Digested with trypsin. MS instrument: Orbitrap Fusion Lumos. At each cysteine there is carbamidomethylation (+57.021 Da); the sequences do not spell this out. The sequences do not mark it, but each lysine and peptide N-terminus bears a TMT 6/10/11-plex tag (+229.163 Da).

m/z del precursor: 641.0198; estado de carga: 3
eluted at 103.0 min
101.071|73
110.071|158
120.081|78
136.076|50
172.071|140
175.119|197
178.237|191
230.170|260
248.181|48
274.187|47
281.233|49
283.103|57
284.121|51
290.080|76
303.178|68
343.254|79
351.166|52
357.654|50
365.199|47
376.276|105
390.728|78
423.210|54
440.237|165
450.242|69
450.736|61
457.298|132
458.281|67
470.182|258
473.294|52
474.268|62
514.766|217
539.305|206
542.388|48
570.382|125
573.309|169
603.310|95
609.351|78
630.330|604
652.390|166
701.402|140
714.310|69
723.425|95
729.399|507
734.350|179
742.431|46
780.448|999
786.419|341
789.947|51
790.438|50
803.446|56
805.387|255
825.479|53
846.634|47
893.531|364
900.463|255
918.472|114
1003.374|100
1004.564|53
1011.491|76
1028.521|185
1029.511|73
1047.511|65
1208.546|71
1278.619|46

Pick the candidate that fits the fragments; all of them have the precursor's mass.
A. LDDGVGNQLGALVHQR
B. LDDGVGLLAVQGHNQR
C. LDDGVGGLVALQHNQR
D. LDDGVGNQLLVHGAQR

Pick A, LDDGVGNQLGALVHQR.

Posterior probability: 0.99
Fragment ions: 175.119 y1; 303.178 y2; 440.237 y3; 539.305 y4; 652.390 y5; 723.425 y6; 780.448 y7; 390.728 y7 2+; 893.531 y8; 343.254 b1; 458.281 b2; 573.309 b3; 630.330 b4; 729.399 b5; 786.419 b6; 900.463 b7; 1028.521 b8; 423.210 y3-NH3; 1004.564 y9-NH3; 1011.491 b8-NH3; 701.402 a5; 172.071 int. GN; 101.071 imm(Q); 110.071 imm(H); 230.170 whole tag